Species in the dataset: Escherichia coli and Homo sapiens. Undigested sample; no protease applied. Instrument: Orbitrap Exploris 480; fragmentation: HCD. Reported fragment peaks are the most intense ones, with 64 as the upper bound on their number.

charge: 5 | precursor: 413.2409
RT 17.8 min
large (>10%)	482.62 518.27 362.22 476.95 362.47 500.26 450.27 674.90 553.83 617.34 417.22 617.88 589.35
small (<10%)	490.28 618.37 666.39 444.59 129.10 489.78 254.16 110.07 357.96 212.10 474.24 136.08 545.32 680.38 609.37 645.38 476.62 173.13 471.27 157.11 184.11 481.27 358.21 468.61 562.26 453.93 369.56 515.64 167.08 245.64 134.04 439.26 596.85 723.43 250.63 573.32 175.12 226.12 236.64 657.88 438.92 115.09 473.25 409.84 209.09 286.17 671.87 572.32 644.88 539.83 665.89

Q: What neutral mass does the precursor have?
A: Result 2061.168 Da; calc: (m/z − 1.00728) × 5.

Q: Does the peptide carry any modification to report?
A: Nope.

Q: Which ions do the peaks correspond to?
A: y1 at 175.12; y8++ at 489.78; y9++ at 553.83; y9+++ at 369.56; y10++ at 617.88; y11++ at 674.90; y11+++ at 450.27; y12++ at 723.43; y12+++ at 482.62; y13+++ at 515.64; b2 at 254.16; b3 at 417.22; b4 at 518.27; b5 at 617.34; b9+++ at 362.22; y1-H2O at 157.11; y8-NH3++ at 481.27; y9-NH3++ at 545.32; y10-NH3++ at 609.37; y11-H2O++ at 665.89; y11-NH3++ at 666.39; b4-H2O at 500.26; b4-H2O++ at 250.63; a4 at 490.28; a5 at 589.35; precursor-NH3^5 at 409.84; PN-CO internal at 184.11; PN internal at 212.10; imm(Y) at 136.08

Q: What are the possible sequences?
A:
* RPYTVPNKKGTRLGRYR | confident

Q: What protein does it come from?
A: Proteasome subunit beta type-7 (PSMB7, Q99436, Homo sapiens), residues 230 to 246.

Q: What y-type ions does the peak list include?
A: y1, y8, y9, y10, y11, y12 and y13.

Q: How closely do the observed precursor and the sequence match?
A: The theoretical m/z is 413.2414, which gives an error of -1.3 ppm.

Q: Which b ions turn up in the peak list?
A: b2, b3, b4, b5 and b9.